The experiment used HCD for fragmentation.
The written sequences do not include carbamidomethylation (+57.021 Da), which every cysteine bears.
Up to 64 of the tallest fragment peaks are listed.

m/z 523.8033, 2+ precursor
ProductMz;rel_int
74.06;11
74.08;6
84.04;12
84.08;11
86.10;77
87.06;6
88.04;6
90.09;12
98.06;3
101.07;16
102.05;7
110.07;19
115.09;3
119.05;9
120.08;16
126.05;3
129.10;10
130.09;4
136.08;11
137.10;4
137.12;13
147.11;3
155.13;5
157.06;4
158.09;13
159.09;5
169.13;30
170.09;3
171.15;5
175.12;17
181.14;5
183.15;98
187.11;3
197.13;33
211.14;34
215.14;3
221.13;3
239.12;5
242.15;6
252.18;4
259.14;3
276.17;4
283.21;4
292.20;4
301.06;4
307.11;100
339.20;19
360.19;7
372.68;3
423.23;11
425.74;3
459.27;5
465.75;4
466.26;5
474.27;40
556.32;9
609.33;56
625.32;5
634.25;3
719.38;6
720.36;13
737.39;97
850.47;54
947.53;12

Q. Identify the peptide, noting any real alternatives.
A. VPIQSVFTR (confident, 99%)

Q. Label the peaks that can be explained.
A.
74.06 → imm(T)
84.04 → imm(Q-NH3)
86.10 → imm(L/I)
101.07 → imm(Q)
120.08 → imm(F)
158.09 → y1-NH3
169.13 → a2
175.12 → y1
183.15 → int PI-CO
187.11 → int SV
197.13 → b2
211.14 → int PI
242.15 → int IQ
259.14 → y2-NH3
276.17 → y2
292.20 → b3-H2O
339.20 → int PIQ
360.19 → y6-H2O++
423.23 → y3
425.74 → y7++
465.75 → y8-NH3++
466.26 → y8-NH3++ iso1
474.27 → y8++
609.33 → y5
719.38 → y6-H2O
720.36 → y6-NH3
737.39 → y6
850.47 → y7
947.53 → y8

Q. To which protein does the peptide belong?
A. Thrombospondin-1 (THBS1, P07996), residues 181 to 189.

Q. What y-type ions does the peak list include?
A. y1, y2, y3, y5, y6, y7 and y8.

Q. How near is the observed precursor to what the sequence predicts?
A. Expected m/z 523.8033; deviation 0.0 ppm.